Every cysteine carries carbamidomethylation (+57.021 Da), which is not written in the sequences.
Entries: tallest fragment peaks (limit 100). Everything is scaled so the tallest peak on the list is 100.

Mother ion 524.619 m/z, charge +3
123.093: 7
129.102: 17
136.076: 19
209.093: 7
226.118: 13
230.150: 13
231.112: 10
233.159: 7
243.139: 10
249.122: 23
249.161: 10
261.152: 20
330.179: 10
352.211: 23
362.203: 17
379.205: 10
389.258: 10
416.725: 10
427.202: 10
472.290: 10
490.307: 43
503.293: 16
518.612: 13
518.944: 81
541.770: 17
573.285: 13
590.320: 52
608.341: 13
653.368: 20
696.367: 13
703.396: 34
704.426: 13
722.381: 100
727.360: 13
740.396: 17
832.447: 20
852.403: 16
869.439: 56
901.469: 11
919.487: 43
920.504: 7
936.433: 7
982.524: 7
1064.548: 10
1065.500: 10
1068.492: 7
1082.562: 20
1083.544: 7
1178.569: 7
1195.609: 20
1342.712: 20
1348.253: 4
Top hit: KTFLYSELSNKNK (confidence 0.99)
PTMs: none
Molecular formula: C71H114N18O22
Explained intensity: 77%
Protein match: A-kinase anchoring protein 4 (AKAP4, A0A286ZWH7)
Protein positions: 305-317
Species: Sus scrofa
Assigned peaks: 129.10 = y1-H2O, 136.08 = imm. Y, 230.15 = b2, 231.11 = TF-H2O internal, 249.12 = TF internal, 261.15 = y2, 330.18 = SNK internal, 352.21 = y6²⁺, 389.26 = y3, 416.73 = y7²⁺, 472.29 = b4-H2O, 490.31 = b4, 503.29 = y4, 518.61 = precursor-H2O³⁺, 518.94 = precursor-NH3³⁺, 541.77 = y9²⁺, 590.32 = y5, 653.37 = b5, 722.38 = y12²⁺, 740.40 = b6, 832.45 = y7, 852.40 = b7-NH3, 869.44 = b7, 901.47 = y8-H2O, 919.49 = y8, 982.52 = b8, 1064.55 = y9-H2O, 1065.50 = y9-NH3, 1082.56 = y9, 1195.61 = y10, 1342.71 = y11

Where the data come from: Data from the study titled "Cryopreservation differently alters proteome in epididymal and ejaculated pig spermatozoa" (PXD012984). Sample organism: Sus scrofa domesticus. The sample: material: spermatozoa. Protein cleavage by trypsin. Analysis was carried out on TripleTOF 5600.